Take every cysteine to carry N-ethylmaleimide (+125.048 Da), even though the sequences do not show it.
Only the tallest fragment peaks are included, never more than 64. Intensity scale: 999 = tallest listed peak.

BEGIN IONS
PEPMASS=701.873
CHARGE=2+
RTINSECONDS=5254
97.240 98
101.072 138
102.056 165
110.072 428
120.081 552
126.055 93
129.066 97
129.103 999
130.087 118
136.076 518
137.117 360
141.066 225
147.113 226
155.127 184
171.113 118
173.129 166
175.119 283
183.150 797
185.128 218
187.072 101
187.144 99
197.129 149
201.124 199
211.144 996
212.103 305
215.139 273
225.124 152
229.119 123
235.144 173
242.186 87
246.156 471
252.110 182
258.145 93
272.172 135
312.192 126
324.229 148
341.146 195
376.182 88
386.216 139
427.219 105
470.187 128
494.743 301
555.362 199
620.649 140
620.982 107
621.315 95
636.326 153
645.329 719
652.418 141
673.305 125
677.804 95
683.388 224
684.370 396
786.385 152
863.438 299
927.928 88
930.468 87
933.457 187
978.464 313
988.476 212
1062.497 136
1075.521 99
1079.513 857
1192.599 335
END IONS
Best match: LPITDYSNLGGPR
Confidence in the match: confident
Share of listed intensity explained: 41%
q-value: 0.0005
Protein match: Protein GDAP2 homolog (Gdap2, Q7JUR6)
Order taken from the database: Y6-L9
Peak identities:
| m/z | ion |
|---|---|
| 175.119 | y1 |
| 272.172 | y2 |
| 386.216 | y4 |
| 863.438 | y8 |
| 978.464 | y9 |
| 1079.513 | y10 |
| 1192.599 | y11 |
| 645.329 | y12^2 |
| 211.144 | b2 |
| 324.229 | b3 |
| 1062.497 | y10-17 |
| 636.326 | y12-18^2 |
| 183.150 | a2 |
| 212.103 | internal GGP |
| 312.192 | internal PIT |
| 427.219 | internal PITD |
| 136.076 | Y immonium |

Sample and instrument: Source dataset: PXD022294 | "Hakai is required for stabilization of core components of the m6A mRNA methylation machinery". Species of origin: Drosophila melanogaster. Sample details: strain: S2R+; material: cells; silac mix: Hakai knockdown (heavy) vs lacZ control knockdown (light), forward. Digestion enzyme: trypsin. Instrument = Q Exactive Plus; fragmentation = HCD.